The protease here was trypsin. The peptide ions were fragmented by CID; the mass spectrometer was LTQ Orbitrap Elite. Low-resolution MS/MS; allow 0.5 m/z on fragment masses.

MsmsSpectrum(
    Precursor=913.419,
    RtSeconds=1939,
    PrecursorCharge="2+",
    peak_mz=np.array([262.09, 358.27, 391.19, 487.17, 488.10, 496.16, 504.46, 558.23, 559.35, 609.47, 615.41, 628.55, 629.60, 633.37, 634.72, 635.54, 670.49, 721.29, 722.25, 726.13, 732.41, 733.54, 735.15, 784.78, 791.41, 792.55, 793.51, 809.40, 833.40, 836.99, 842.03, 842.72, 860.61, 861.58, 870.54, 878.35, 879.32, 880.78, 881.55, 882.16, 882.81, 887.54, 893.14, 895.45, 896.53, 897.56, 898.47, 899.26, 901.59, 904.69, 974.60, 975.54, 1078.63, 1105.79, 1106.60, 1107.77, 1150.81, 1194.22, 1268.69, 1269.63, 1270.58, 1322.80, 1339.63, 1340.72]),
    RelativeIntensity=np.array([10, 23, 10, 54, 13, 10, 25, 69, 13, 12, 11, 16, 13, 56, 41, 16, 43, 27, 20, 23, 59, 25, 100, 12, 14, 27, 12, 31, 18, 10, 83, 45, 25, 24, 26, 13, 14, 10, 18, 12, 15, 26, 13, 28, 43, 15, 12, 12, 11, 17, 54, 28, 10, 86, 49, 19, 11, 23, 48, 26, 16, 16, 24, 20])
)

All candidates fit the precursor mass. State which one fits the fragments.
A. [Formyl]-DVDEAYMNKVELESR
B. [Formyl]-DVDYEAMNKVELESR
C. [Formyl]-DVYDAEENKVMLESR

The answer is A.

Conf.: highly likely
Assigned peaks: 262.09 y2, 391.19 y3, 504.46 y4, 633.37 y5, 732.41 y6, 860.61 y7, 974.60 y8, 1105.79 y9, 1268.69 y10, 634.72 y10++, 1339.63 y11, 670.49 y11++, 735.15 y12++, 792.55 y13++, 842.03 y14++, 358.27 b3, 487.17 b4, 558.23 b5, 721.29 b6, 615.41 y5-H2O, 904.69 precursor-H2O++, 488.10 b4 M+1, 559.35 b5 M+1, 733.54 y6 M+1, 975.54 y8 M+1, 1106.60 y9 M+1, 1269.63 y10 M+1, 1340.72 y11 M+1